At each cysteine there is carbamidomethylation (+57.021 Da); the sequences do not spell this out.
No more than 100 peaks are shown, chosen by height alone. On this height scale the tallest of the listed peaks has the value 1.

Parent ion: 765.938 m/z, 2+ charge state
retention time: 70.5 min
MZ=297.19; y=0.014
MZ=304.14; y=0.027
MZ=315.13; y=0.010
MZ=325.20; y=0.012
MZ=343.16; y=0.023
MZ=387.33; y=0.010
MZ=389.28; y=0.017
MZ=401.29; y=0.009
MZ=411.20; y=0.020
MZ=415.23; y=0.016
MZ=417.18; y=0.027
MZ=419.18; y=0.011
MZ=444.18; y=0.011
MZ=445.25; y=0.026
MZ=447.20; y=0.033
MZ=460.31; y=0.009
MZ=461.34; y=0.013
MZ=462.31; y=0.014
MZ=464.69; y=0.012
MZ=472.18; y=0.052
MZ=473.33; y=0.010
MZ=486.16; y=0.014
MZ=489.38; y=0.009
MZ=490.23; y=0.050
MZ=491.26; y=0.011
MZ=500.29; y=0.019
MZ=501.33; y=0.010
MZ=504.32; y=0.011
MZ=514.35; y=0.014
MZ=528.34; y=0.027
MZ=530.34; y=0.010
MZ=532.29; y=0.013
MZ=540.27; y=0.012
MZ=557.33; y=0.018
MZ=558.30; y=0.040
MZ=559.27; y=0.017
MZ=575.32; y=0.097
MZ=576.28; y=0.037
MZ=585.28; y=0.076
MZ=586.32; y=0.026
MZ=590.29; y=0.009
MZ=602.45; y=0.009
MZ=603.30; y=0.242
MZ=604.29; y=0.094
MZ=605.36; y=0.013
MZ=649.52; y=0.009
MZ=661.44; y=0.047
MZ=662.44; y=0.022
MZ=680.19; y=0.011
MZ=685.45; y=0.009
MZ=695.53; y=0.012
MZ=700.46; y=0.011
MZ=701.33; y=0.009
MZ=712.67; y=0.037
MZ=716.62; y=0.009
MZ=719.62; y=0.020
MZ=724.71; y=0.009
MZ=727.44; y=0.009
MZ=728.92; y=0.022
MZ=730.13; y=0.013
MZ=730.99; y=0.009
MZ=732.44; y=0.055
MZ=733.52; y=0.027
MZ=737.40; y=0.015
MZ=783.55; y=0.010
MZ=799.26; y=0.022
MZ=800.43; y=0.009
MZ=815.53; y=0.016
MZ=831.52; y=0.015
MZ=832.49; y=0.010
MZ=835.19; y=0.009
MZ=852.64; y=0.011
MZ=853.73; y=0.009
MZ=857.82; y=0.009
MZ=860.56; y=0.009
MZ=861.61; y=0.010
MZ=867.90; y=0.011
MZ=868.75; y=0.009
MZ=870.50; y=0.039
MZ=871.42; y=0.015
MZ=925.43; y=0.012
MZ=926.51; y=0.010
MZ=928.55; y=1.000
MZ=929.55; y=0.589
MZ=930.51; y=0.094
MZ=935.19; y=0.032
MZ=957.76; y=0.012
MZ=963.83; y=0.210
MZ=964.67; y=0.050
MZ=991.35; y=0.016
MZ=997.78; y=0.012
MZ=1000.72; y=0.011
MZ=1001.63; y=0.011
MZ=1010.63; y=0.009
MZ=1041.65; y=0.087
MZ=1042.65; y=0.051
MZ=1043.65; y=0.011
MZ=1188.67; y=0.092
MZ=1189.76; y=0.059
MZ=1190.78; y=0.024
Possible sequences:
#1 ADGVFIPVAPYLLR | 99%
Monoisotopic mass: 1529.8606 Da
Share of listed intensity explained: 65%
Protein: Nucleolar complex protein 2 (TCDM_09885, V5B4B0)
Protein's organism: Trypanosoma cruzi
Neutral mass: 1529.861 Da
Order not shown by the fragments: A1-V4, P7-V8, P10-R14
Fragment assignments:
m/z 343.16: b(4)
m/z 472.18: b(5)-H2O
m/z 473.33: b(5)-H2O M+1
m/z 490.23: b(5)
m/z 491.26: b(5) M+1
m/z 575.32: a(6)
m/z 585.28: b(6)-H2O
m/z 603.30: b(6)
m/z 604.29: b(6) M+1
m/z 661.44: y(5)
m/z 662.44: y(5) M+1
m/z 732.44: y(6)
m/z 733.52: y(6) M+1
m/z 870.50: b(9)
m/z 871.42: b(9) M+1
m/z 928.55: y(8)
m/z 929.55: y(8) M+1
m/z 1041.65: y(9)
m/z 1042.65: y(9) M+1
m/z 1188.67: y(10)
m/z 1189.76: y(10) M+1

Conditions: Species sampled: Trypanosoma cruzi Dm28c. Conditions of this sample: strain: Dm28c; genotype: wild type. Proteins were cut into peptides with trypsin. Data were collected on LTQ Orbitrap XL ETD. The fragment scans are low resolution (about ±0.5 m/z).